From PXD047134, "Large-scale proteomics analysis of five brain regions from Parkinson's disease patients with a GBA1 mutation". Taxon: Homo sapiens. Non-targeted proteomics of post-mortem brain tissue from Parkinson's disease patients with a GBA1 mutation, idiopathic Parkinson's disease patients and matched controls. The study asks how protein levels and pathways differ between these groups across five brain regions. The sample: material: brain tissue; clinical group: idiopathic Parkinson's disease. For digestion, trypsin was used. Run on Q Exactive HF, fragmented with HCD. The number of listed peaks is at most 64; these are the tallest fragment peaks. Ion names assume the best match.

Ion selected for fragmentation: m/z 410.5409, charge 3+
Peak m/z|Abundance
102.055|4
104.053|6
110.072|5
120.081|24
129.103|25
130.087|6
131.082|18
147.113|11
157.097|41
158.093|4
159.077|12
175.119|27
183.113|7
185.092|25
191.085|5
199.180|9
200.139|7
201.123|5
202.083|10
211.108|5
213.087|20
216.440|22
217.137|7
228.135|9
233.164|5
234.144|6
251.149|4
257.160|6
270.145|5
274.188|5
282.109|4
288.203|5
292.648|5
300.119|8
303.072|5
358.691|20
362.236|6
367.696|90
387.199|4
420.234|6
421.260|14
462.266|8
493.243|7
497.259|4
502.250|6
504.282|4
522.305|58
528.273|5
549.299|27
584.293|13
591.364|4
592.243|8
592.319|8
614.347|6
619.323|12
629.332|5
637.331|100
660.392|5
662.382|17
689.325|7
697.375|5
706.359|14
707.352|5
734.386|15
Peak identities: 175.119 y1 +R; 497.259 y4 +HGQ; 584.293 y5 +S; 292.648 y5++; 697.375 y6 +I; 202.083 b2 +SN; 158.093 y1-NH3; 104.053 immonium M; 110.072 immonium H
Leading candidate: SNLSMISHGQR, 90%
Theoretical neutral mass: 1228.5983 Da; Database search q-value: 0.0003; Species: Homo sapiens; Observed mass: 1228.601 Da
Apparently also in the isolation window: SPDTFVR, charge 2, m/z 411.21; its peaks: 185.092 b2; 274.188 y2; 300.119 b3; 421.260 y3; 522.305 y4; 637.331 y5; 734.386 y6